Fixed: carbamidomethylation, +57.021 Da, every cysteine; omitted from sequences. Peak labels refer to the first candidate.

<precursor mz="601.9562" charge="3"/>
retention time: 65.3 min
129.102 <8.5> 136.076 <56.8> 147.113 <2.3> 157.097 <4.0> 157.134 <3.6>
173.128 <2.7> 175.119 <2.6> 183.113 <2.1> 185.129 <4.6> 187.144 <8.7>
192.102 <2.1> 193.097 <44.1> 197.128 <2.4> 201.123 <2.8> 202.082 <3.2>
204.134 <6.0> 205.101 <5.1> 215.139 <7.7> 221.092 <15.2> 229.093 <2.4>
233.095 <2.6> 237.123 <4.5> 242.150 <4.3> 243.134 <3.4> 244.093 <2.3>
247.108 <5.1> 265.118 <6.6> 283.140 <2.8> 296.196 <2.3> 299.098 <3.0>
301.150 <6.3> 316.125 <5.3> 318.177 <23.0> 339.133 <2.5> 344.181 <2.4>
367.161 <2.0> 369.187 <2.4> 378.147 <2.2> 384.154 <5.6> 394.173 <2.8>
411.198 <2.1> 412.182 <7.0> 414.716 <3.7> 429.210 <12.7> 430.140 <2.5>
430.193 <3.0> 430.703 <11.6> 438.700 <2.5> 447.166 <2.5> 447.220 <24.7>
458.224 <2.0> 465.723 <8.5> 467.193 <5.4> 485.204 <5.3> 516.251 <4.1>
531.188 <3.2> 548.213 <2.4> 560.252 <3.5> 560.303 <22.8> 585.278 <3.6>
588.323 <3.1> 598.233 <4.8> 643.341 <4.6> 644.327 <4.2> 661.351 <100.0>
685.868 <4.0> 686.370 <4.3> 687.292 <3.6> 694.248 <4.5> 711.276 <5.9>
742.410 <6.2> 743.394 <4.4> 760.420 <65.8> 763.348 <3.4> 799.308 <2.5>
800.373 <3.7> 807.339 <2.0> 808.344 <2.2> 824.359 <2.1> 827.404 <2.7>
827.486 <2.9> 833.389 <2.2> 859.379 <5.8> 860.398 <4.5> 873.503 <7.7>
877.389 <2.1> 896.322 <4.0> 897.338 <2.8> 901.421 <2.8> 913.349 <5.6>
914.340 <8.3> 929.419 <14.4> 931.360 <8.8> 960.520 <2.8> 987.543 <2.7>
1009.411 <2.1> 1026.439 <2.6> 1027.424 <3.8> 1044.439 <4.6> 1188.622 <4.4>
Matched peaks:
147.113	y1 +K
204.134	y2 +G
318.177	y3 +N
447.220	y4 +E
560.303	y5 +L
661.351	y6 +T
760.420	y7 +V
873.503	y8 +L
987.543	y9 +N
1188.622	y11 +SN
221.092	b2 +GY
384.154	b3 +Y
485.204	b4 +T
931.360	b8
1044.439	b9 +L
129.102	y1-H2O
301.150	y3-NH3
429.210	y4-H2O
430.193	y4-NH3
643.341	y6-H2O
644.327	y6-NH3
742.410	y7-H2O
743.394	y7-NH3
467.193	b4-H2O
598.233	b5-H2O
799.308	b7-H2O
913.349	b8-H2O
914.340	b8-NH3
1026.439	b9-H2O
1027.424	b9-NH3
193.097	a2
173.128	int VT-CO
183.113	int VT-H2O
187.144	int TL-CO
197.128	int TL-H2O
201.123	int VT
202.082	int SN
205.101	int TM-CO
215.139	int TL
229.093	int NN
233.095	int TM
237.123	int YT-CO
243.134	int LE
244.093	int EN
247.108	int YT-H2O
265.118	int YT
316.125	int SNN
344.181	int TLE
447.166	int MSNN
458.224	int TLEN
136.076	imm Y
Peptide: GYYTMSNNLVTLENGK
Chance of being right: 99%
Calculated monoisotopic mass: 1802.8509 Da | Precursor mass error: -2.3 ppm | Share of listed intensity explained: 75% | Source protein: CD40 ligand (CD40LG, P29965) | Location: 144-159 | Species: Homo sapiens | Observed mass: 1802.847 Da

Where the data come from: The material is from Homo sapiens. Sample conditions: strain: A549; material: cells; treatment: TNF-alpha; extract: FLAG-TNF receptor complex pull-down, in-gel digestion; method: SILAC labelling; fraction: 8. Proteolysis: trypsin. Fragmentation was done with HCD.